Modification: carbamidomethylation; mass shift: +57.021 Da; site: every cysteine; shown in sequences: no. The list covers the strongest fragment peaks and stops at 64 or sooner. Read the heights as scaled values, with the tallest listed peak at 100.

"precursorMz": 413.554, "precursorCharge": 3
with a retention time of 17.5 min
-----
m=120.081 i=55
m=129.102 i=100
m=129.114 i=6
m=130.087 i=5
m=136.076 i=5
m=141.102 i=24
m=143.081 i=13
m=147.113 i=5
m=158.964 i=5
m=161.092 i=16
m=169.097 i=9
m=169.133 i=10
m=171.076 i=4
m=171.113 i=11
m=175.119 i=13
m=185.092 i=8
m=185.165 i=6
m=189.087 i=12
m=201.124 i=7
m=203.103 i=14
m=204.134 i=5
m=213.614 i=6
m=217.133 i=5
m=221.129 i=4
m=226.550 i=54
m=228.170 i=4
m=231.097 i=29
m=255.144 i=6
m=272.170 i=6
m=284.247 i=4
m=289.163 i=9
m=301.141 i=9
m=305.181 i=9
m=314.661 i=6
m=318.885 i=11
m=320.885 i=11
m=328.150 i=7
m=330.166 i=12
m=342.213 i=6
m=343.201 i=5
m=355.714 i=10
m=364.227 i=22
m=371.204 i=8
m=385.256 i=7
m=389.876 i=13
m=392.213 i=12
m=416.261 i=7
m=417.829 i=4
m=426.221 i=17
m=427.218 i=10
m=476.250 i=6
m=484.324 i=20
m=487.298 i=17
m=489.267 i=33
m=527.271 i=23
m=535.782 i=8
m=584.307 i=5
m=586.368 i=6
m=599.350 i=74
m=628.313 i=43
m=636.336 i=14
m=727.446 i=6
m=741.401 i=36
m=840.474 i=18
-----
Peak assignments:
129.114,immonium R
141.102,a2
169.097,b2
175.119,y1
213.614,y3++
289.163,y2
314.661,y5++
328.150,internal-PTE
330.166,internal-TEV
371.204,y6++
389.876,y10+++
426.221,y3
427.218,internal-PTEV
476.250,y8-H2O++
527.271,y4
535.782,y9++
584.307,y10++
628.313,y5
741.401,y6
840.474,y7
Potential peptides:
1. APTEVLTTHNR (confidence 99%)
PTMs: none
Molecular formula: C52H87N17O18
Share of listed intensity explained: 29%
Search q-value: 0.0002
Observed mass: 1237.640 Da
Residues whose order the peaks leave open: T3-E4
Apparently also in the isolation window: STFPSTGK, 2+, precursor 412.71. Ions: y1 147.113, b2 189.087, y2 204.134, y3 305.181, y4 392.213, y5 489.267, y6 636.336

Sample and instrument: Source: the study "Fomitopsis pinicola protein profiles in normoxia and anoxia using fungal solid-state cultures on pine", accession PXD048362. The sample comes from Fomitopsis pinicola. Digestion enzyme: trypsin. Which instrument? Orbitrap Exploris 480.